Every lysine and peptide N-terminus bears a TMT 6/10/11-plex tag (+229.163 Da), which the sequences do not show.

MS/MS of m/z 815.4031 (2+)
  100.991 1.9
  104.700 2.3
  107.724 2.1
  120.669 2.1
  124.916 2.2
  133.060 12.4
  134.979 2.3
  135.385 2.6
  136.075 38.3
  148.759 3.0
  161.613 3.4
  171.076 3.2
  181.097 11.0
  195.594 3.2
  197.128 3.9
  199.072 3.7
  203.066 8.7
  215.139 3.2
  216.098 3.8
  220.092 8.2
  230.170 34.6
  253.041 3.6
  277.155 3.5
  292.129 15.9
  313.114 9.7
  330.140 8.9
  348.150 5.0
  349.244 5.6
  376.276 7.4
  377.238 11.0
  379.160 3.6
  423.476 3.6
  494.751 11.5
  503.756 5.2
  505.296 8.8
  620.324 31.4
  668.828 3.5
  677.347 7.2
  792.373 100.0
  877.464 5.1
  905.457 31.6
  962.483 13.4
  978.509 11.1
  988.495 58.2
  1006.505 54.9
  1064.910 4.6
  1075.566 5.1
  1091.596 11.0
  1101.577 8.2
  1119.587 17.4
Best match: FQDGDLTLYQSN
Confidence: 99%
Formula: C69[13C]4H109N16[15N]O25
Precursor error: +1.9 ppm
Termini: one end was not made by the enzyme
Residues the ladder does not order: none
Assignments: y1 133.060; immonium Y 136.075; int(LT-18) 197.128; y2-17 203.066; int(LT) 215.139; int(QS) 216.098; y2 220.092; tag ion 230.170; int(LY) 277.155; int(YQ) 292.129; y3-18 330.140; y3 348.150; a1 349.244; b1 377.238; int(YQS) 379.160; b2 505.296; b3 620.324; b4 677.347; b5 792.373; a6 877.464; b6 905.457; a7 978.509; b7-18 988.495; b7 1006.505; a8 1091.596; b8-18 1101.577; b8 1119.587

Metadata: The sample is from Canis lupus familiaris. Conditions of this sample: strain: MDCK-II. Enzyme used for proteolysis: trypsin. Instrument for these spectra: Orbitrap Fusion Lumos.